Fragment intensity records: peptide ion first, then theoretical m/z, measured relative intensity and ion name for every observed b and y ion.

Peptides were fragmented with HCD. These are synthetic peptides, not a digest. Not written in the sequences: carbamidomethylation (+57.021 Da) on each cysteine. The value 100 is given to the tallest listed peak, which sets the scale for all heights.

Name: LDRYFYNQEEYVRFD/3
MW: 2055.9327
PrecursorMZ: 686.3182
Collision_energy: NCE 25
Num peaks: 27
134.045 8 y1
229.118 6 b2
281.113 13 y2
350.177 12 y5²⁺
385.219 6 b3
429.711 4 b6²⁺
437.214 48 y3
486.732 18 b7²⁺
536.283 54 y4
543.249 5 y8²⁺
548.283 9 b4
550.762 29 b8²⁺
600.270 5 y9²⁺
615.283 18 b9²⁺
679.804 10 b10²⁺
695.351 45 b5
699.346 97 y5
828.389 100 y6
858.414 54 b6
888.921 9 b13²⁺
957.431 71 y7
962.455 4 b14²⁺
972.457 38 b7
1085.490 12 y8
1100.516 15 b8
1229.559 8 b9
1358.601 8 b10

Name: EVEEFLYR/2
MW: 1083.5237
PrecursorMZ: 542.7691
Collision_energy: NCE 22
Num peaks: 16
175.119 28 y1
229.118 39 b2
299.671 5 y4²⁺
338.182 100 y2
358.161 7 b3
364.192 2 y5²⁺
428.714 19 y6²⁺
451.266 82 y3
478.248 5 y7²⁺
487.203 5 b4
598.335 91 y4
634.272 2 b5
727.377 51 y5
747.356 2 b6
856.420 70 y6
955.488 1 y7

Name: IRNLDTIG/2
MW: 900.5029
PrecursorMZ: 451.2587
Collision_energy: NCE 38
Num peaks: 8
189.123 7 y2
270.192 5 b2
306.677 2 b5²⁺
357.201 1 b6²⁺
384.235 11 b3
497.319 9 b4
612.346 100 b5
713.394 28 b6

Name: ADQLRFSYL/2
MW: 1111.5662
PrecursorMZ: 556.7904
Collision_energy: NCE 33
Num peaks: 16
132.102 66 y1
187.071 30 b2
292.661 3 b5²⁺
295.165 45 y2
315.130 21 b3
382.197 3 y3
409.711 4 b7²⁺
428.214 3 b4
584.315 40 b5
685.367 51 y5
731.383 18 b6
798.451 64 y6
818.416 100 b7
926.509 49 y7
981.479 61 b8
1041.536 16 y8

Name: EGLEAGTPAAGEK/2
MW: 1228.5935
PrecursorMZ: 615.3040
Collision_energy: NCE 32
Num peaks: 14
147.113 13 y1
187.071 41 b2
276.155 2 y2
300.155 19 b3
333.177 16 y3
404.214 15 y4
429.198 3 b4
475.251 7 y5
572.304 87 y6
673.352 16 y7
730.373 100 y8
801.410 92 y9
930.453 52 y10
1043.537 3 y11

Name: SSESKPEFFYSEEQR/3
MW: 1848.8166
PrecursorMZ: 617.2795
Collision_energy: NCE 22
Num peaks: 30
175.071 15 b2
175.119 3 y1
281.135 2 y4²⁺
303.178 7 y2
304.114 4 b3
324.651 16 y5²⁺
391.146 3 b4
406.183 37 y6²⁺
432.220 17 y3
446.706 7 b8²⁺
479.717 13 y7²⁺
519.241 5 b5
520.240 20 b9²⁺
553.251 2 y8²⁺
561.263 26 y4
601.772 14 b10²⁺
645.288 6 b11²⁺
648.295 100 y5
666.299 6 y10²⁺
709.809 2 b12²⁺
730.346 3 y11²⁺
745.336 6 b7
773.862 23 y12²⁺
811.358 59 y6
838.384 54 y13²⁺
881.900 7 y14²⁺
892.405 44 b8
958.427 8 y7
1039.473 53 b9
1202.536 6 b10

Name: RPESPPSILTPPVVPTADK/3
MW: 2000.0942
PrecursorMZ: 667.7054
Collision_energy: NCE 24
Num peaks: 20
147.113 1 y1
376.190 1 b7²⁺
413.737 5 y8²⁺
432.732 9 b8²⁺
462.263 100 y9²⁺
470.236 1 b4
489.274 19 b9²⁺
512.787 8 y10²⁺
531.277 8 y5
539.798 35 b10²⁺
630.346 2 y6
729.414 1 y7
751.373 7 b7
826.467 16 y8
864.457 28 b8
923.520 60 y9
977.541 12 b9
1024.567 12 y10
1078.589 28 b10
1137.651 2 y11

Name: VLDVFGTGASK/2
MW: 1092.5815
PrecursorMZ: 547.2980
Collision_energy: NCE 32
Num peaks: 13
147.113 6 y1
213.160 41 b2
234.145 11 y2
305.182 5 y3
328.187 59 b3
362.203 14 y4
427.255 4 b4
463.251 12 y5
520.273 44 y6
667.341 76 y7
766.409 25 y8
881.436 100 y9
994.520 17 y10

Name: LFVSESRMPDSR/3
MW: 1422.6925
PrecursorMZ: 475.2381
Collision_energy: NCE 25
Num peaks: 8
261.160 18 b2
262.151 22 y2
360.228 1 b3
424.706 4 y7²⁺
489.227 3 y8²⁺
532.743 31 y9²⁺
582.277 100 y10²⁺
655.812 33 y11²⁺

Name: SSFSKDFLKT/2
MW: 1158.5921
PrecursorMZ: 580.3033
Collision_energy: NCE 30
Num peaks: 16
120.066 31 y1
175.071 42 b2
248.160 65 y2
322.140 8 b3
409.172 8 b4
493.271 46 y8²⁺
508.313 12 y4
520.774 15 b9²⁺
536.787 23 y9²⁺
623.340 12 y5
652.294 23 b6
751.435 15 y6
799.362 38 b7
838.467 42 y7
912.446 100 b8
985.535 23 y8